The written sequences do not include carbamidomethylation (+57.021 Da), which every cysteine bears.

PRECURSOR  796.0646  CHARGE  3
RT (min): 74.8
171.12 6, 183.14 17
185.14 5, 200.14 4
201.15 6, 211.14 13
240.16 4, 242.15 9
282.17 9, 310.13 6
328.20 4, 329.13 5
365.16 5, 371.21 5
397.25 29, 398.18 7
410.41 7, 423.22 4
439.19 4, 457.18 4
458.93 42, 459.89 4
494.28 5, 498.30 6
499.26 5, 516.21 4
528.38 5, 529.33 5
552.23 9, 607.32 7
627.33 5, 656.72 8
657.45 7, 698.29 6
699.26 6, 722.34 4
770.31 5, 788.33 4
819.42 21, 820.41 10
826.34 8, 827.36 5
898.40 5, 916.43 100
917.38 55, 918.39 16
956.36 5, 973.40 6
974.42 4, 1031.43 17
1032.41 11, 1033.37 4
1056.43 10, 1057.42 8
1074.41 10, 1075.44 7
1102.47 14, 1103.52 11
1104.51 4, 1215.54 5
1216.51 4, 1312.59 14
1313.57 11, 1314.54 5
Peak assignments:
916.43 → y8
917.38 → y8 iso1
458.93 → y8^2
819.42 → y7
183.14 → y3^2
1031.43 → y9
1102.47 → y10
1312.59 → y12
1032.41 → y9 iso1
1313.57 → y12 iso1
1103.52 → y10 iso1
1056.43 → b10-18
1074.41 → b10
820.41 → y7 iso1
552.23 → y10^2
242.15 → b3
826.34 → b8
656.72 → y12^2
607.32 → y5
1075.44 → b10 iso1
698.29 → b7
973.40 → b9
171.12 → b2
201.15 → y2-17
494.28 → y4
827.36 → b8 iso1
365.16 → y3
627.33 → b6
1215.54 → y11
898.40 → y8-18
956.36 → b9-17
371.21 → b4
516.21 → y9^2
974.42 → b9 iso1
1216.51 → y11 iso1
200.14 → y2-18
722.34 → y6
Putative peptide: GLAEQQAQFTPLADPPDIEFAK [90%]
Modifications: none | Elemental formula: C108H164N26O35 | Calculated mass: 2385.1852 Da | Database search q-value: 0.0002 | Protein match: Nebulin (NEB, P20929) | Position in protein: 245-266 | Taxon: Homo sapiens

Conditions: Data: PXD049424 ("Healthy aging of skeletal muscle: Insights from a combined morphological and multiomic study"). The sample derives from Homo sapiens. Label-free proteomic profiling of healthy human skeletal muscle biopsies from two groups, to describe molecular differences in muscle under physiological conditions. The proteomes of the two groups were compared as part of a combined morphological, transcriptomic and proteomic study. enzyme=trypsin. The peptide ions were fragmented by HCD; the mass spectrometer was Orbitrap Fusion Lumos. The fragment scans are low resolution (about ±0.5 m/z).